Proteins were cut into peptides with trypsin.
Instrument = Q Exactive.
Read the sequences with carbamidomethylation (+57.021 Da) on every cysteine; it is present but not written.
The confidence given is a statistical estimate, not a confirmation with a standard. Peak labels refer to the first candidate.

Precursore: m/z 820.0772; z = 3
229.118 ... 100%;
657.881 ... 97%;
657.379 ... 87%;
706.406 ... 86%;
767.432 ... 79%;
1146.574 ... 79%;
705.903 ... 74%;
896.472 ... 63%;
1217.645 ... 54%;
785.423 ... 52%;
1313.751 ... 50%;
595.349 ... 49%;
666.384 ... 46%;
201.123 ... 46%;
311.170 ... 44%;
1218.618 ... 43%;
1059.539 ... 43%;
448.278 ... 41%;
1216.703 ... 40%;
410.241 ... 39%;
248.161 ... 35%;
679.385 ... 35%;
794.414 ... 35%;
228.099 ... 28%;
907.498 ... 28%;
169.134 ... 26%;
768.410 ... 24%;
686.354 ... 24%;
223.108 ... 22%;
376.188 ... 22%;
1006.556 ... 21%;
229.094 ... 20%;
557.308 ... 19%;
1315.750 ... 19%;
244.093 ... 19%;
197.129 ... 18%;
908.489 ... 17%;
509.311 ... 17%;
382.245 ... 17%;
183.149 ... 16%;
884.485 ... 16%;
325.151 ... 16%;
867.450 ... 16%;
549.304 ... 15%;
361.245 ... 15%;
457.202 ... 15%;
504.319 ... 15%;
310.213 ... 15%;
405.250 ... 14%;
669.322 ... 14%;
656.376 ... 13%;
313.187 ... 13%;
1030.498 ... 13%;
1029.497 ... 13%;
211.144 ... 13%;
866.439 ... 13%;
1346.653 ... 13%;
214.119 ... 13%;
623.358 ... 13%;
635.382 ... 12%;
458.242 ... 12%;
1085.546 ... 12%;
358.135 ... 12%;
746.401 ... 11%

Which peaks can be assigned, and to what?
248.161: y2 +TK, 361.245: y3 +I, 448.278: y4 +S, 595.349: y5 +F, 666.384: y6 +A, 767.432: y7 +T, 896.472: y8 +E, 1059.539: y9 +Y, 1146.574: y10 +S, 1346.653: y12 +EA, 229.118: b2 +VE, 376.188: b3 +F, 686.354: b6 +PVN, 785.423: b7 +V, 884.485: b8 +V, 669.322: b6-NH3, 201.123: a2, 311.170: internal PVN, 313.187: internal VNV, 358.135: internal NNE, 410.241: internal PVNV, 457.202: internal VNNE, 458.242: internal FPVN, 509.311: internal PVNVV

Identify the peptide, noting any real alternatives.
VEFPVNVVNNEASYETAFSITK [firm]